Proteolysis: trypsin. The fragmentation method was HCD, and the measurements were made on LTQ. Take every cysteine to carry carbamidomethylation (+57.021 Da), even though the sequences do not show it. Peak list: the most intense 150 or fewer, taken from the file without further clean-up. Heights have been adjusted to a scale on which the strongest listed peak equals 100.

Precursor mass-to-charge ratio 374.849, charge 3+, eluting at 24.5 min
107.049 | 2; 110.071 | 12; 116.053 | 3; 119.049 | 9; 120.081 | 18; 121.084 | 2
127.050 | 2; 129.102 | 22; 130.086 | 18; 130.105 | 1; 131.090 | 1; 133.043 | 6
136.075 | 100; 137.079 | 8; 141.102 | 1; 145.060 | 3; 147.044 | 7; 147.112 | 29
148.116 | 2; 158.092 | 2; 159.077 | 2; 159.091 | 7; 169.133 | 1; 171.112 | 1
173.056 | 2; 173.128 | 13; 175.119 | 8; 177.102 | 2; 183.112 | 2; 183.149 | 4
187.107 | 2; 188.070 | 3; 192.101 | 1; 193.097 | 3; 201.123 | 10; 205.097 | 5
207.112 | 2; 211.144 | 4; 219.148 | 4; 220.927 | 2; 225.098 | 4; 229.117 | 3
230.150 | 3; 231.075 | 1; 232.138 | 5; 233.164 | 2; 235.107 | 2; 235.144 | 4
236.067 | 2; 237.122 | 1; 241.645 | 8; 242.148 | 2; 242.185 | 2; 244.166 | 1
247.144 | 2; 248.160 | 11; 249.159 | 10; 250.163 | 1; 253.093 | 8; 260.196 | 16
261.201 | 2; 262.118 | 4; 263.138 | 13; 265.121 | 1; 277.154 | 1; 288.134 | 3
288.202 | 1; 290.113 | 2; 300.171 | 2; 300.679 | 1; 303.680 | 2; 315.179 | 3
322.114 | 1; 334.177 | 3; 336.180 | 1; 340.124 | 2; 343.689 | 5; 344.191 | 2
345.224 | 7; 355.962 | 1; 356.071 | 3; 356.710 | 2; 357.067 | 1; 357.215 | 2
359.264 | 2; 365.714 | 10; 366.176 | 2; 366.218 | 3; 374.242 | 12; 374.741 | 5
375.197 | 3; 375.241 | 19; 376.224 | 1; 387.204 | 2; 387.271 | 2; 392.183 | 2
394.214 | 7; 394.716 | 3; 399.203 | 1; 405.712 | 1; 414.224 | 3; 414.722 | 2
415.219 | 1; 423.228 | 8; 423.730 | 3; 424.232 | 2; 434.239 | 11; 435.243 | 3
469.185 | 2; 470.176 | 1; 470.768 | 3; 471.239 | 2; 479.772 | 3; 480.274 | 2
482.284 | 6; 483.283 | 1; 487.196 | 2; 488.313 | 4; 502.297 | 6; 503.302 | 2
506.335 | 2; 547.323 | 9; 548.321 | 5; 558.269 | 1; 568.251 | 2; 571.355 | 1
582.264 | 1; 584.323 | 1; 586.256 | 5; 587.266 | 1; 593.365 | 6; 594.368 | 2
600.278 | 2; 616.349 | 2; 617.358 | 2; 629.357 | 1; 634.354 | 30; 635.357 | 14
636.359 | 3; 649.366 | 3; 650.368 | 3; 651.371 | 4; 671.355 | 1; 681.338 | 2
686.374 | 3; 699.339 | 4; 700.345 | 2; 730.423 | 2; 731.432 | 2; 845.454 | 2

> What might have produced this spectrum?
DGYTGFHIGR - 0.99

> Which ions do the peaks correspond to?
imm(H) = 110.07, imm(F) = 120.08, imm(F) isotope = 121.08, imm(Y) = 136.08, imm(Y) isotope = 137.08, a2 = 145.06, y1-NH3 = 158.09, b2 = 173.06, y1 = 175.12, y2 = 232.14, y4 2+ = 241.65, y4 2+ isotope = 242.15, y5 2+ = 315.18, y6 2+ = 343.69, y6 2+ isotope = 344.19, y3 = 345.22, y7 2+ = 394.21, y7 2+ isotope = 394.72, y4 = 482.28, y4 isotope = 483.28, y5 = 629.36, y6 = 686.37
Probably mixed in: YIDHSFVLK/3 at m/z 374.54, with y1 = 147.11, y2 = 260.20, b2 = 277.15, y3 = 359.26, b3 = 392.18, y4 = 506.34, y5 = 593.37, y6 = 730.42, y7 = 845.45